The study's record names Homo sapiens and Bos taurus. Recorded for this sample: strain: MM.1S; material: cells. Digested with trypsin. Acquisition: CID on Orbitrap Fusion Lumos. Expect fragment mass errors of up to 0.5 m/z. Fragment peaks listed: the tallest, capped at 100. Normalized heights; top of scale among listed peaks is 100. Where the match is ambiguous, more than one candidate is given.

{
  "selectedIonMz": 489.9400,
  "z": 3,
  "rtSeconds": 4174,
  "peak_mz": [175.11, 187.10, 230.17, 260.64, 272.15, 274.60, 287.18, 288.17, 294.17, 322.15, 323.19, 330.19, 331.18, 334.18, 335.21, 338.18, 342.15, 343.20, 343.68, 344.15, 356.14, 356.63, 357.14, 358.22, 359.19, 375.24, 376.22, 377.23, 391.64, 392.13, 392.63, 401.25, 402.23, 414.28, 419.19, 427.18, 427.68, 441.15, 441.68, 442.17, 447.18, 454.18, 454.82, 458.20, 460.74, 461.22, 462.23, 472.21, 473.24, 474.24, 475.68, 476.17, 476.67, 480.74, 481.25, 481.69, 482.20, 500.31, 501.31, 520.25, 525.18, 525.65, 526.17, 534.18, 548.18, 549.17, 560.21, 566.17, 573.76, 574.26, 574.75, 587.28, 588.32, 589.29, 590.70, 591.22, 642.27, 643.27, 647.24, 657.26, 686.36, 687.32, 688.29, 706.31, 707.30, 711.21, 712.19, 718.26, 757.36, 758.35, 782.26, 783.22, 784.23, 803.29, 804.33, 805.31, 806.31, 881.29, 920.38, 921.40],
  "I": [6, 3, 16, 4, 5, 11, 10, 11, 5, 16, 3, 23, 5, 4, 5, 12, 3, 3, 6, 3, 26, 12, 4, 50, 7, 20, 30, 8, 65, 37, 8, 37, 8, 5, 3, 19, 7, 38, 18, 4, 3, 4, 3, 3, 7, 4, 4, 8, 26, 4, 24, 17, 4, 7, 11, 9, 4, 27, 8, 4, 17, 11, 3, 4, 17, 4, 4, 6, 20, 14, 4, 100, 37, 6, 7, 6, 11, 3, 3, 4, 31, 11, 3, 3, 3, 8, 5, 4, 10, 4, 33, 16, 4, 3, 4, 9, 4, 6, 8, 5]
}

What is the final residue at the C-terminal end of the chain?
Residue: arginine (R).

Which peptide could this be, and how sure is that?
(+229.16)-K(+229.16)AFDM(+15.99)EPR (90%)

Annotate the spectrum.
587.28 (b_1) | 441.15 (y_7^2+) | 401.25 (y_3) | 588.32 (b_1 isotope) | 548.18 (y_4) | 274.60 (y_4^2+) | 805.31 (b_3) | 402.23 (y_3 isotope) | 920.38 (b_4) | 175.11 (y_1) | 881.29 (y_7) | 921.40 (b_4 isotope) | 272.15 (y_2) | 549.17 (y_4 isotope) | 806.31 (b_3 isotope)

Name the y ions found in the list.
y1, y2, y3, y4 and y7.

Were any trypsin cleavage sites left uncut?
1, after K1.